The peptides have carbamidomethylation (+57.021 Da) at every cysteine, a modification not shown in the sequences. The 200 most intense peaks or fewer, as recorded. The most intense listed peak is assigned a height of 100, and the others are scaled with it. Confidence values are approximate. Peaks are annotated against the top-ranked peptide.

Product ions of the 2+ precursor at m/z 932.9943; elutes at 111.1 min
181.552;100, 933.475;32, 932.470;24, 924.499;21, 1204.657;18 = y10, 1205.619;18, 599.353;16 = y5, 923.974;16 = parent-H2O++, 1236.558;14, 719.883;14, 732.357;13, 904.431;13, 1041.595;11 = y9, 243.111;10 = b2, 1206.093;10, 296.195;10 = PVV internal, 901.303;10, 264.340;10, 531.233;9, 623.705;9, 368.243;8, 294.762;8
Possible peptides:
1) QNASFLYETVLPVVER [0.90]
Modified residues: none; Chemical formula: C85H133N21O26; Error: +0.5 ppm; Backbone bonds with an ion: 4 of 15; From protein: Exocyst complex component 8 (Exoc8, Q6PGF7); Protein positions: 667-682

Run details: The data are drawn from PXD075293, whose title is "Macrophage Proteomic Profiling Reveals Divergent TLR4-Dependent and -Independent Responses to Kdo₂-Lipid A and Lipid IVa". The specimen is from Mus musculus. Experimental condition: strain: immortalized bone-marrow-derived macrophages (iBMDM); material: cells; genotype: wild type; treatment: Pam3CSK4 priming then transfected Kdo2-lipid A (double stimulation); time: 6 h priming then 24 h transfection. For digestion, trypsin was used. Precursors were fragmented using HCD; instrument: LTQ Orbitrap Elite.